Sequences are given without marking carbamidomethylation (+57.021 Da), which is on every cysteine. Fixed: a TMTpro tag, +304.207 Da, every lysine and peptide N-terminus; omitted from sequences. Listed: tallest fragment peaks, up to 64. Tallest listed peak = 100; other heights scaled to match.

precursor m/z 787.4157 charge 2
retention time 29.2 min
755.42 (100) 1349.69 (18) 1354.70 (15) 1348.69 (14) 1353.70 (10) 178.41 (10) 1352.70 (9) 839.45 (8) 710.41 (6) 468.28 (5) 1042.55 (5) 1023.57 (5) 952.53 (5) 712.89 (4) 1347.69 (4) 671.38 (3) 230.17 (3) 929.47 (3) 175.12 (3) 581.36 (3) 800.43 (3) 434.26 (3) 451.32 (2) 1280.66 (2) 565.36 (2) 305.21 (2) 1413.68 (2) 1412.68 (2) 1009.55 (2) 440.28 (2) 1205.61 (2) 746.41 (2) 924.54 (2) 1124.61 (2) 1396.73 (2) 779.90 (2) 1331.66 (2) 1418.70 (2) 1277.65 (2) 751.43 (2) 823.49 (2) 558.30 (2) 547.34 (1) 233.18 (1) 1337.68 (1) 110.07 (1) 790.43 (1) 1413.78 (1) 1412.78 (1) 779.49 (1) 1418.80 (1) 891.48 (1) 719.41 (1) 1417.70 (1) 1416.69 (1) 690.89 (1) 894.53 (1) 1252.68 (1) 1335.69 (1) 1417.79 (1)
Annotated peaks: 175.12 -> y1; 305.21 -> cleaved tag; 440.28 -> a1; 468.28 -> b1; 558.30 -> y5-CH4SO; 581.36 -> b2; 671.38 -> y6-CH4SO; 710.41 -> b3; 755.42 -> prec-CH4SO++; 800.43 -> y7-CH4SO; 839.45 -> b4; 924.54 -> a5; 929.47 -> y8-CH4SO; 952.53 -> b5; 1023.57 -> b6; 1042.55 -> y9-CH4SO; 1124.61 -> b7; 1252.68 -> b8
Proposed sequence: YLEEIATQM(+15.99)R
Assignment confidence: 0.90
Other candidates: none close
Mods: oxidation on M9
Formula: C62[13C]7H113N15[15N]2O22S
Monoisotopic mass: 1572.8142 Da
Precursor mass error: +1.7 ppm
Explained intensity: 53%
Backbone bonds with an ion: 9 of 9
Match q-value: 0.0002
Protein match: ATP-dependent 6-phosphofructokinase, platelet type (PFKP, Q01813)
Residues: 487-496
Organism: Homo sapiens
Order taken from the database: none

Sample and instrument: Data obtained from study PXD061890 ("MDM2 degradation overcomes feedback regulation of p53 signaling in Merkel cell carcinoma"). The sample derives from Homo sapiens. Proteins were cut into peptides with trypsin. Note that the data were acquired on Orbitrap Fusion Lumos with HCD fragmentation.